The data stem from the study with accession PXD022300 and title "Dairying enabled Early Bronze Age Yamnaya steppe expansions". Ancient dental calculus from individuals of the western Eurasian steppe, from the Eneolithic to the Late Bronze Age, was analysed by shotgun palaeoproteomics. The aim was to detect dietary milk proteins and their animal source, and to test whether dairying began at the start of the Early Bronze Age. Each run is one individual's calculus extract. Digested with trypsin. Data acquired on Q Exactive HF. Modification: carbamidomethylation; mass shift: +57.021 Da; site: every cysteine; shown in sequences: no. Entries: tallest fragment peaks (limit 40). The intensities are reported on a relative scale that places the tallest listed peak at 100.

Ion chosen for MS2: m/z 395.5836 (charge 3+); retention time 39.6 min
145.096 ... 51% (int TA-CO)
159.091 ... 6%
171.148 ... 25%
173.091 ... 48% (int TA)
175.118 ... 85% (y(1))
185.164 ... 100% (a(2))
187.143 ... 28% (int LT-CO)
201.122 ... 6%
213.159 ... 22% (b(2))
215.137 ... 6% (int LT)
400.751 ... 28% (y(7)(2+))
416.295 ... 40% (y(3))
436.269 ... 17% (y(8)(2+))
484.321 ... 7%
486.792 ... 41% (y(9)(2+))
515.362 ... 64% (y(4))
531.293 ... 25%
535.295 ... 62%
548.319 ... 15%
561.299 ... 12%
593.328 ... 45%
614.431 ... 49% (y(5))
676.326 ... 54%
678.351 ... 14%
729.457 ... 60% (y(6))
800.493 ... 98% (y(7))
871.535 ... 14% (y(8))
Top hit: VLTAADVVLKR [99%]
PTMs: none | Molecular formula: C53H97N15O15 | Mass error: +0.1 ppm | Intensity explained: 73% | Backbone bonds with an ion: 8 of 10